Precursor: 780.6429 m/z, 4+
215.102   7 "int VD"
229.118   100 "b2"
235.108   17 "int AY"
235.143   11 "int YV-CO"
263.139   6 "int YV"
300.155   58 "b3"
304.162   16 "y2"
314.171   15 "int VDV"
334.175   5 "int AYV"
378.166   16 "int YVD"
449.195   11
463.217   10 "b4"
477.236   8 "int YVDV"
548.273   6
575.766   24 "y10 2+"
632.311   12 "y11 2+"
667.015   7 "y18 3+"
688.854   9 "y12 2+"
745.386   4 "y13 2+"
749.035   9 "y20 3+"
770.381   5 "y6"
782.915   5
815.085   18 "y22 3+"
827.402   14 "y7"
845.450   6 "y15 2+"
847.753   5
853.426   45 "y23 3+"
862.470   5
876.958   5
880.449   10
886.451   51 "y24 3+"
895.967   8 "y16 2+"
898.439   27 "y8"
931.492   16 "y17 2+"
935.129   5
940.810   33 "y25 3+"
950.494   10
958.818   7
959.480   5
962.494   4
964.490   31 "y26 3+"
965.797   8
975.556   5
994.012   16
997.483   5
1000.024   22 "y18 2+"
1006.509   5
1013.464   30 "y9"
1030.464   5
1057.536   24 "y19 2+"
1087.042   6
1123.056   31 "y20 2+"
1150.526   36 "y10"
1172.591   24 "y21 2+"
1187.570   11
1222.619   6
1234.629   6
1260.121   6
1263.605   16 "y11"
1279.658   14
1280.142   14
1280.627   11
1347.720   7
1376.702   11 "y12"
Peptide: DLAYVDVVMDHATSLILLHDAGHSLEER [99%]
Chemical formula: C136H215N37O45S | Theoretical neutral mass: 3118.5393 Da | Mass error: +1.0 ppm | Intensity explained: 79% | Bond coverage: 21 of 27 | Protein: NAD kinase (nadK, A0A3G8M4N8) | Residues: 232-259 | Precursor neutral mass: 3118.542 Da | Residues the ladder does not order: D1-L2, S14-L15, H23-E26, E27-R28

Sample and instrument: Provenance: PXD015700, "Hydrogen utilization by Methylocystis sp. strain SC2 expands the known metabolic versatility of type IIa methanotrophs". Sample species: Methylocystis hydrogenophila. Conditions of this sample: strain: SC2; material: cells. Enzyme used for proteolysis: trypsin. MS/MS acquired on Q Exactive.